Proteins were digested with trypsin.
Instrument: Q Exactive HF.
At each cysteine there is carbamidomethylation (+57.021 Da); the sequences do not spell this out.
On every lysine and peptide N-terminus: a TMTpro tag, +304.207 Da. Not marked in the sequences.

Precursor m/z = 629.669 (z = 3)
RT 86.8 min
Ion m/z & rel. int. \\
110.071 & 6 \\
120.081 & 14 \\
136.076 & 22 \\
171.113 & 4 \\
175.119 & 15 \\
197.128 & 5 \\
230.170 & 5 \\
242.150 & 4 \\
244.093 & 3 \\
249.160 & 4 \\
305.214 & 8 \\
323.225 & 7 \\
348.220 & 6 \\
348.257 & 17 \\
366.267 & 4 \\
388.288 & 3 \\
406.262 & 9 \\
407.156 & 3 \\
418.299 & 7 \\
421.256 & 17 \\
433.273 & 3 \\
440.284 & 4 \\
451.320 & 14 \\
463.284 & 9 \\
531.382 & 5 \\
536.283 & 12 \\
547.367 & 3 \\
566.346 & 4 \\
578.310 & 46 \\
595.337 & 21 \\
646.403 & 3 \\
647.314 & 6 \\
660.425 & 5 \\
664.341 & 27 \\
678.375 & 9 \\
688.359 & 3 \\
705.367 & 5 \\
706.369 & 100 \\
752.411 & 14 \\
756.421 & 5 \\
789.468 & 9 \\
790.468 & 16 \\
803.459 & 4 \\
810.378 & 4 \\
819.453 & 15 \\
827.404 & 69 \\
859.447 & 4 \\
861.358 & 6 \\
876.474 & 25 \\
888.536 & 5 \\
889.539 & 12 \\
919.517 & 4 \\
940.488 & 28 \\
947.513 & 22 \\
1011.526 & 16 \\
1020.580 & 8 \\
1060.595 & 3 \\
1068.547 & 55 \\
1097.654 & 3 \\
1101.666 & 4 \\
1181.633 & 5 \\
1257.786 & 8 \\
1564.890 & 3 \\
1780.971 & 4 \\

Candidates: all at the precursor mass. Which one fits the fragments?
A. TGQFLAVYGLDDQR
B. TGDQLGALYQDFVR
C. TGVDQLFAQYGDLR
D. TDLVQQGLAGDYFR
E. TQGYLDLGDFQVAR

It's B: TGDQLGALYQDFVR.

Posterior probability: 99%
Fragment annotation: 706.369 b4; 827.404 y6; 1068.547 y9; 578.310 b3; 940.488 y7; 664.341 y5; 876.474 b6; 136.076 immonium Y; 947.513 b7; 421.256 y3; 1011.526 y8; 819.453 b5; 175.119 y1; 120.081 immonium F; 536.283 y4; 406.262 b1; 463.284 b2; 678.375 a4; 305.214 cleaved tag; 647.314 y5-NH3; 1181.633 y10; 919.517 a7; 810.378 y6-NH3; 242.150 int QL; 859.447 b6-NH3; 171.113 int LG; 407.156 int YQD; 244.093 int DQ; 1060.595 b8; 688.359 b4-H2O